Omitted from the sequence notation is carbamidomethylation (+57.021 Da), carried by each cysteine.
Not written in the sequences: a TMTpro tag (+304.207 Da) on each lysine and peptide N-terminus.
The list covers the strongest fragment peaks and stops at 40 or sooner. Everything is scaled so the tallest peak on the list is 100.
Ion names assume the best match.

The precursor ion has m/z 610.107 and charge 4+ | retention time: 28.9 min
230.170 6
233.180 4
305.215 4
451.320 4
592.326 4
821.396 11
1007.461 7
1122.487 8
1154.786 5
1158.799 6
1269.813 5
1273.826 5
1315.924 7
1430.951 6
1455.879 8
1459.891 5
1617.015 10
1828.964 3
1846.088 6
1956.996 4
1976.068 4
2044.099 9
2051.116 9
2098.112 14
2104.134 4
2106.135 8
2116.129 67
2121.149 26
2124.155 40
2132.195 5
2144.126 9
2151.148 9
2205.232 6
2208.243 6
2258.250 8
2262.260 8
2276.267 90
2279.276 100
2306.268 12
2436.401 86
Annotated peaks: 451.320 is y1 +K | 1315.924 is y3 +KK | 1430.951 is y4 +D | 1617.015 is y6 +AD | 1846.088 is y9 +GGD | 592.326 is b3 +SAE | 821.396 is b6 +GGD | 1007.461 is b8 +AD | 1122.487 is b9 +D | 305.215 is intact tag
Proposed peptides: {"SAEGGDADDKKK": "90%"}
Molecular formula: C80[13C]28H181N19[15N]8O34; Monoisotopic mass: 2436.3966 Da; Share of listed intensity explained: 10%; Bonds covered: 5 of 11; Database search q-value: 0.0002; Species: Rattus norvegicus; Observed mass: 2436.399 Da

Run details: Biological source: Rattus norvegicus. Sample details: material: hippocampus; time: aged (70 weeks old at start); tmt mix: ethanol gavage and water gavage rats; fraction: 4. The proteins were cleaved with trypsin. The mass spectrometer was Q Exactive HF.